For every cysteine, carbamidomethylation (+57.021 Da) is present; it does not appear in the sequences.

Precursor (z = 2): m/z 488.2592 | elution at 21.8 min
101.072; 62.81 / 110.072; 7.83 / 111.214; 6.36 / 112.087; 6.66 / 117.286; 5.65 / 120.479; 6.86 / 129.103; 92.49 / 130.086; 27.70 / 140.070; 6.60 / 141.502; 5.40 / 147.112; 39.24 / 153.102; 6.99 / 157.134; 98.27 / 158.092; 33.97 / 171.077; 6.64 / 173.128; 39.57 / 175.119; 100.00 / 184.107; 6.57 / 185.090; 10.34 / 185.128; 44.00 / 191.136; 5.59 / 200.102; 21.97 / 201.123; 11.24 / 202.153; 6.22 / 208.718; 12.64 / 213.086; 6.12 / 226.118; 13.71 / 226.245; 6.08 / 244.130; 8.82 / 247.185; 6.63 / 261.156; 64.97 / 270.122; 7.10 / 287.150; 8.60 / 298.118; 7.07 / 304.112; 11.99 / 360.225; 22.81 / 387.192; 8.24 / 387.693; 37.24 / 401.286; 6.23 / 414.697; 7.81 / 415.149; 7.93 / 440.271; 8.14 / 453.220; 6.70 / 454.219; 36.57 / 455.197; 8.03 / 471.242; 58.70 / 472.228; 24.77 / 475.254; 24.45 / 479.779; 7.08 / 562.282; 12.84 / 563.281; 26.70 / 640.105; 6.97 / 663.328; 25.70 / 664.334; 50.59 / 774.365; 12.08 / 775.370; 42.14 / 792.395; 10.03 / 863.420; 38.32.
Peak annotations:
m/z 101.07: immonium Q
m/z 129.10: y1-H2O+
m/z 130.09: y1-NH3+
m/z 147.11: y1+
m/z 157.13: a2+
m/z 185.13: b2+
m/z 244.13: y2-NH3+
m/z 261.16: y2+
m/z 304.11: int(TSD)
m/z 360.23: y3+
m/z 387.19: y7-H2O++
m/z 475.25: y4+
m/z 562.28: y5+
m/z 663.33: y6+
m/z 774.37: y7-NH3+
Candidate: LAQTSDVNK
Confidence in the match: 0.99
Could also be: none in contention
Modifications: none | Molecular formula: C40H70N12O16 | Theoretical neutral mass: 974.5033 Da | Precursor mass error: +0.6 ppm | Backbone bonds with an ion: 7 of 8 | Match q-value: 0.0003 | From protein: Rho GTPase-activating protein 17 (ARHGAP17, Q68EM7) | Taxon: Homo sapiens | Order not fixed by the main ion series: L1-A2

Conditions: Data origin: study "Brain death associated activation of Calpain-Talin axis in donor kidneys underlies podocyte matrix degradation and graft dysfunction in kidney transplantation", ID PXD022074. The sample under study is from Homo sapiens. Sample details: run type: fraction series; material: kidney cortex biopsy, pooled; fraction: gel slice 07. The proteins had been digested by trypsin. The instrument was Q Exactive HF.